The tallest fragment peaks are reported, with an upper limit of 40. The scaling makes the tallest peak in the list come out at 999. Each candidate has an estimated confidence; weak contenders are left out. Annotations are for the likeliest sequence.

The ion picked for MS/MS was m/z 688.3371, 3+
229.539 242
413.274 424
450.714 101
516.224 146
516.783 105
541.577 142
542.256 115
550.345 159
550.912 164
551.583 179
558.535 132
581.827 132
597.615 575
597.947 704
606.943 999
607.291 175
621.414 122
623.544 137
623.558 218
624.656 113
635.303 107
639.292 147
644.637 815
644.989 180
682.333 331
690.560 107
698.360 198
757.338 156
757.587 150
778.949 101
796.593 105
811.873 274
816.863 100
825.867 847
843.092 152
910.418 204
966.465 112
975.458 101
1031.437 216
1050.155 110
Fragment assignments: y4+ (413.274); y5+ +H (550.345); y9++ (516.783); b9+ (1031.437); b9++ (516.224); b13++ (757.338); b14++ +H (825.867); b17++ +PAL (966.465); b14-H2O++ (816.863); p-H2O+++ (682.333)
Possible identities: {"SDQSERAEQPHTFHPALL": 0.60}
Observed mass: 2061.989 Da

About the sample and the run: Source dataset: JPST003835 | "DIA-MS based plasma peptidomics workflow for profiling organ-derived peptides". Species of origin: Mus musculus. Sample conditions: material: kidney; extract: endogenous peptide extract. The samples were not digested with a protease. The instrument in this experiment was timsTOF HT.